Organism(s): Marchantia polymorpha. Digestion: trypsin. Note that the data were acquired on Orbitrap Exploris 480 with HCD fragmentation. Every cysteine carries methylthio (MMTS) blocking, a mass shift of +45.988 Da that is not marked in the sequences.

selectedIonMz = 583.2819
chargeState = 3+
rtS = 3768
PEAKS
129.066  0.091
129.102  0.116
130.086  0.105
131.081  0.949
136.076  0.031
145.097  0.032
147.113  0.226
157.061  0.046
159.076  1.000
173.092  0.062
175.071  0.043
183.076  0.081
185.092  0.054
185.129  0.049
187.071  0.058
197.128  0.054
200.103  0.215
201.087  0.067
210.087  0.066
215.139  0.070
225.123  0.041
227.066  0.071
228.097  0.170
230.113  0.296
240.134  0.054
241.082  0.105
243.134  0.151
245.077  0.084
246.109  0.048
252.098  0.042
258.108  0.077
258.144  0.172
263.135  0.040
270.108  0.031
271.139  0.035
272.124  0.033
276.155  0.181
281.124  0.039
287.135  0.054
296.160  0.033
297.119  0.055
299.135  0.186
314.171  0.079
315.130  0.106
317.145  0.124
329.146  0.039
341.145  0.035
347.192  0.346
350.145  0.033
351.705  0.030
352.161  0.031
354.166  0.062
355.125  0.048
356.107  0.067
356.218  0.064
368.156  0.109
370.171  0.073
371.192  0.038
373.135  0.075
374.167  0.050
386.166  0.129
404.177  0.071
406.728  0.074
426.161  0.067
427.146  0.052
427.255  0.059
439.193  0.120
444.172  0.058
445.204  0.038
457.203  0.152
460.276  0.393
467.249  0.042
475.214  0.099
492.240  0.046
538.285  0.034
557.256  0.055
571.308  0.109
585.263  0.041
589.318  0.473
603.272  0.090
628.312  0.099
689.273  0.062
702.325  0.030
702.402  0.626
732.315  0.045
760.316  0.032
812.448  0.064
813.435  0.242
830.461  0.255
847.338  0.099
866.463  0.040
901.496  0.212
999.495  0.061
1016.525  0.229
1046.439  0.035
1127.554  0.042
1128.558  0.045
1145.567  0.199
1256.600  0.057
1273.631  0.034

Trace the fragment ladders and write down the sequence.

Precursor neutral mass is 1746.824 Da (m/z 583.2819, charge state 3+).

With water plus a proton (19.018) as the starting point, the y ladder from the C-terminus reads:
y1 147.113: +128.095 = K
y2 276.155: +129.042 = E
y3 347.192: +71.037 = A
y4 460.276: +113.084 = L/I
y5 589.318: +129.042 = E
y6 702.402: +113.084 = L/I
y7 830.461: +128.059 = Q
y8 901.496: +71.035 = A
y9 1016.525: +115.029 = D
y10 1145.567: +129.042 = E
y11 1273.631: +128.064 = Q
Subtracting the last y ion from MH+: 474.20 = a stretch that the mass alone does not identify

The b series is read from the N-terminus and starts from a proton (1.007):
b2 159.076: +158.069 = a gap that fits A + S, or G + T (order open)
b3 230.113: +71.037 = A
b4 317.145: +87.032 = S
b5 404.177: +87.032 = S
b6 475.214: +71.037 = A
b7 603.272: +128.058 = Q
b8 732.315: +129.043 = E
b9 847.338: +115.023 = D
b11 1046.439: +199.101 = a gap that fits A + Q (order open)

Putting the steps together: <158.069>ASSAQEDAQLELAEK. This is not a full sequence. Any L could be I.

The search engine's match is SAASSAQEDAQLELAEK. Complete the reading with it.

158.069 = SA (calculated 158.069)
Its calculated mass is 1746.827 Da, and the precursor gives 1746.824.

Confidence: 0.99
Labelled peaks:
* 159.076 = b2
* 131.081 = a2
* 702.402 = y6
* 589.318 = y5
* 460.276 = y4
* 347.192 = y3
* 230.113 = b3
* 830.461 = y7
* 813.435 = y7-NH3
* 1016.525 = y9
* 147.113 = y1
* 200.103 = AQ internal
* 901.496 = y8
* 1145.567 = y10
* 299.135 = b4-H2O
* 276.155 = y2
* 258.144 = y2-H2O
* 228.097 = ASS-H2O internal
* 457.203 = b6-H2O
* 243.134 = LE internal
* 386.166 = b5-H2O
* 317.145 = b4
* 129.102 = y1-H2O
* 571.308 = y5-H2O
* 315.130 = DAQ internal
* 130.086 = y1-NH3
* 475.214 = b6
* 847.338 = b9
* 628.312 = y11-H2O++
* 603.272 = b7
* 245.077 = ED internal
* 183.076 = AE-H2O internal
* 314.171 = ELA internal
* 258.108 = QE internal
* 373.135 = QED internal
* 406.728 = y7-H2O++
* 404.177 = b5
* 227.066 = ED-H2O internal
* 215.139 = LE-CO internal
* 201.087 = AE internal
* 812.448 = y7-H2O
* 356.218 = LEL internal
* 173.092 = AE-CO internal
* 999.495 = y9-NH3
* 427.255 = LELA internal
* 187.071 = DA internal
* 444.172 = AQED internal
* 1256.600 = y11-NH3
* 287.135 = SAQ internal
* 374.167 = SSAQ internal
* 185.129 = LA internal
* 246.109 = ASS internal
* 355.125 = QED-H2O internal
* 157.061 = SS-H2O internal
* 732.315 = b8
* 1128.558 = y10-H2O M+1
* 175.071 = SS internal
* 1127.554 = y10-H2O
* 225.123 = LE-H2O internal
* 585.263 = b7-H2O
* 329.146 = AQE internal
* 371.192 = QLE internal
* 1046.439 = b11
* 1273.631 = y11
* 296.160 = ELA-H2O internal
* 351.705 = y6++